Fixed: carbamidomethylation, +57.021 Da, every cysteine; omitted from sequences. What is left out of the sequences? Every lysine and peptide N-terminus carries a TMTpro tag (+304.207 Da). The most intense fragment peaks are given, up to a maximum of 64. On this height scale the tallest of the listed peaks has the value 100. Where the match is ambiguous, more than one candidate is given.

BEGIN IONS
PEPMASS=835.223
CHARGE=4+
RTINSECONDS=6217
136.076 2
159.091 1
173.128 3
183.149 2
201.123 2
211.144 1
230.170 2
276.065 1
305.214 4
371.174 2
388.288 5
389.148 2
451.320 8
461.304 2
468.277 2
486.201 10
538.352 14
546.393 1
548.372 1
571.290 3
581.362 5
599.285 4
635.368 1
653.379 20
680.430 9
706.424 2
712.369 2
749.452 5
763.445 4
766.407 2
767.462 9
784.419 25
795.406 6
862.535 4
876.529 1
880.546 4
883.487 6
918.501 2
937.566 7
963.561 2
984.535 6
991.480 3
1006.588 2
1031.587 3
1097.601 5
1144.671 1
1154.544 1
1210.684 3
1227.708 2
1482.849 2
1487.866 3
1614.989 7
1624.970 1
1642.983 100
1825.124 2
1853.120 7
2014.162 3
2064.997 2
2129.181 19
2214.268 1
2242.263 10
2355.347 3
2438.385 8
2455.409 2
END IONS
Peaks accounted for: {"136.076": "imm Y", "173.128": "internal-SL-CO", "183.149": "internal-PL-CO", "201.123": "internal-SL", "211.144": "internal-PL", "276.065": "internal-CD", "305.214": "tag ion", "371.174": "internal-PLC", "389.148": "internal-LCD", "451.320": "y1", "468.277": "b1", "486.201": "internal-PLCD", "538.352": "y2", "546.393": "internal-IK", "581.362": "b2", "599.285": "internal-PLCDL", "635.368": "y3-H2O", "653.379": "y3", "680.430": "b3", "706.424": "internal-CIK", "712.369": "internal-PLCDLL", "749.452": "b4-H2O", "763.445": "internal-GCIK", "766.407": "y4-H2O", "767.462": "b4", "784.419": "y4", "862.535": "b5-H2O", "880.546": "b5", "883.487": "y5", "937.566": "b6", "984.535": "y6", "1097.601": "b7", "1210.684": "b8", "1614.989": "a9", "1624.970": "b9-H2O", "1642.983": "b9", "1825.124": "a11", "1853.120": "b11", "2438.385": "b16-NH3", "2455.409": "b16"}
Top hit: YLVSLGCIKPLCDLLTVMDSK
Probability correct: 99%
Molecular formula: C131[13C]21H256N28[15N]6O41S3
Theoretical neutral mass: 3336.8681 Da
Source protein: Importin subunit alpha (Kpna6, Q3KR98)
Position in protein: 421-441
Measured neutral mass: 3336.863 Da

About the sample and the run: The biological source of the sample is Rattus norvegicus. Proteolysis: trypsin. Run on Q Exactive HF.